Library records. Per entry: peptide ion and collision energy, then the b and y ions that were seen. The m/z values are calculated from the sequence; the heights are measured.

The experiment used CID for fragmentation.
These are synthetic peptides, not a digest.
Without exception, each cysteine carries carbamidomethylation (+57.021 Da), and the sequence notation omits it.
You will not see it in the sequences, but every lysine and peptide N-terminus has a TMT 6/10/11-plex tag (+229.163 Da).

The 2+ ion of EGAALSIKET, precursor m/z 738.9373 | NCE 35
359.213 23 <b(1)+>;
416.234 15 <b(2)+>;
460.287 2 <y(6)++>;
487.271 38 <b(3)+>;
531.324 1 <y(8)++>;
558.308 51 <b(4)+>;
559.835 10 <y(9)++>;
606.366 34 <y(3)+>;
614.887 89 <b(8)++>;
671.393 44 <b(5)+>;
679.408 100 <b(9)++>;
719.450 14 <y(4)+>;
758.425 24 <b(6)+>;
806.482 52 <y(5)+>;
871.509 16 <b(7)+>;
919.566 31 <y(6)+>;
990.603 29 <y(7)+>;
1061.640 9 <y(8)+>;
1118.662 38 <y(9)+>

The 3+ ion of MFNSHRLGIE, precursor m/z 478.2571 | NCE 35
148.060 9 <y(1)+>;
261.145 3 <y(2)+>;
318.166 1 <y(3)+>;
361.211 4 <b(1)+>;
362.709 10 <y(6)++>;
406.225 5 <y(7)++>;
423.710 9 <b(5)++>;
431.250 5 <y(4)+>;
463.246 19 <y(8)++>;
501.761 16 <b(6)++>;
508.279 8 <b(2)+>;
536.780 2 <y(9)++>;
558.303 10 <b(7)++>;
587.351 71 <y(5)+>;
622.322 15 <b(3)+>;
643.355 100 <b(9)++>;
709.354 8 <b(4)+>;
724.410 9 <y(6)+>;
811.442 2 <y(7)+>

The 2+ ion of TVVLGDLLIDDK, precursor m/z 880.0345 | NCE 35
331.218 20 <b(1)+>;
376.276 79 <y(1)+>;
430.286 43 <b(2)+>;
473.295 3 <y(6)++>;
491.303 62 <y(2)+>;
529.355 65 <b(3)+>;
530.808 12 <y(7)++>;
606.330 31 <y(3)+>;
615.861 1 <y(9)++>;
642.439 48 <b(4)+>;
699.460 16 <b(5)+>;
719.414 32 <y(4)+>;
814.487 100 <b(6)+>;
832.498 27 <y(5)+>;
927.571 39 <b(7)+>;
945.582 78 <y(6)+>;
1040.655 42 <b(8)+>;
1060.609 16 <y(7)+>;
1117.630 75 <y(8)+>;
1153.739 22 <b(9)+>;
1230.714 48 <y(9)+>;
1268.766 50 <b(10)+>;
1329.783 30 <y(10)+>;
1383.793 47 <b(11)+>;
1428.851 14 <y(11)+>

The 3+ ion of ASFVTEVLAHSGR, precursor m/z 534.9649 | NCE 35
175.119 3 <y(1)+>;
228.619 12 <y(4)++>;
232.140 4 <y(2)+>;
264.138 10 <y(5)++>;
301.207 2 <b(1)+>;
319.172 26 <y(3)+>;
320.680 17 <y(6)++>;
370.214 22 <y(7)++>;
388.239 7 <b(2)+>;
434.735 6 <y(8)++>;
456.231 80 <y(4)+>;
485.259 12 <y(9)++>;
527.268 100 <y(5)+>;
634.376 43 <b(4)+>;
640.353 81 <y(6)+>;
642.861 14 <b(10)++>;
651.844 2 <y(12)++>;
686.377 12 <b(11)++>;
714.888 2 <b(12)++>;
735.424 17 <b(5)+>;
739.421 19 <y(7)+>;
864.466 73 <b(6)+>;
868.464 9 <y(8)+>;
963.535 31 <b(7)+>;
969.511 4 <y(9)+>;
1076.619 5 <b(8)+>;
1147.656 9 <b(9)+>

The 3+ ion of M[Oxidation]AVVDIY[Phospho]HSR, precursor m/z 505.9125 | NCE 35
175.119 2 <y(1)+>;
262.151 2 <y(2)+>;
321.623 3 <y(4)++>;
377.206 3 <b(1)+>;
378.165 17 <y(5)++>;
399.210 5 <y(3)+>;
435.679 10 <y(6)++>;
448.243 5 <b(2)+>;
485.213 100 <y(7)++>;
547.311 10 <b(3)+>;
627.793 1 <b(8)++>;
642.240 12 <y(4)+>;
646.380 7 <b(4)+>;
671.309 4 <b(9)++>;
755.324 3 <y(5)+>;
761.406 9 <b(5)+>;
870.351 6 <y(6)+>;
874.491 1 <b(6)+>;
969.419 2 <y(7)+>